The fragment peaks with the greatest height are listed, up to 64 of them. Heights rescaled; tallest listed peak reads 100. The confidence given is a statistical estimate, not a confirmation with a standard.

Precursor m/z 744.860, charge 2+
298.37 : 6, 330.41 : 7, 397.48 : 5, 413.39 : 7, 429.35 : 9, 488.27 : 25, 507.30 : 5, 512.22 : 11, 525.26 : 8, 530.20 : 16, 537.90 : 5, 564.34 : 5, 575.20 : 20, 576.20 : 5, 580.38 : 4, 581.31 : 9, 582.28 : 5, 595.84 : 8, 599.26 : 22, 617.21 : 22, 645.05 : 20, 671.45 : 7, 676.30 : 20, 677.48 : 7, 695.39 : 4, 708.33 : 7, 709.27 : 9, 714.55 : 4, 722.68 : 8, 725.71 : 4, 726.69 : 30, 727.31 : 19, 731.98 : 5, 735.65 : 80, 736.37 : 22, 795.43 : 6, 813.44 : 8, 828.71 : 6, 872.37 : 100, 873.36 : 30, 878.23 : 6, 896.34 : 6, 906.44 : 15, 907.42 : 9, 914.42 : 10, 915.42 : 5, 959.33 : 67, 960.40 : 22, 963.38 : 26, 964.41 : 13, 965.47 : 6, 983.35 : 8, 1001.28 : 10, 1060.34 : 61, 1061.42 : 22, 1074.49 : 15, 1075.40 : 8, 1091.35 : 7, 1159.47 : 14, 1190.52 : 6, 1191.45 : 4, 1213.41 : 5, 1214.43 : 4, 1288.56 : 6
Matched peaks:
- y4, 488.27
- b5-H2O, 512.22
- b5, 530.20
- y5, 575.20
- y5 iso1, 576.20
- y11²⁺, 580.38
- b6-H2O, 599.26
- b6, 617.21
- y12²⁺, 645.05
- y6, 676.30
- y6 iso1, 677.48
- y13²⁺, 709.27
- precursor-H2O²⁺, 735.65
- b8-H2O, 795.43
- b8, 813.44
- y8, 872.37
- y8 iso1, 873.36
- b9-H2O, 896.34
- b9, 914.42
- b9 iso1, 915.42
- y9, 959.33
- y9 iso1, 960.40
- b10-H2O, 983.35
- b10, 1001.28
- y10, 1060.34
- y10 iso1, 1061.42
- y11, 1159.47
- b12, 1213.41
- b12 iso1, 1214.43
- y12, 1288.56
Rank 1: AEEVTSPVTSPDEK
Probability correct: 99%
Modified residues: none
Chemical formula: C62H101N15O27
Matched intensity: 67%
Bond coverage: 10 of 13
Protein's organism: Bemisia tabaci
Order not fixed by the main ion series: P7-V8, P11-D12, E13-K14

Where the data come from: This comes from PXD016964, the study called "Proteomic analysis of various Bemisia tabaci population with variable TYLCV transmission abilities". The sample comes from Bemisia tabaci. The sample: material: whole adult insects; medium: cotton seedlings. The peptides come from proteins digested with trypsin. Acquisition was done on LTQ Orbitrap Velos. Expect fragment mass errors of up to 0.5 m/z.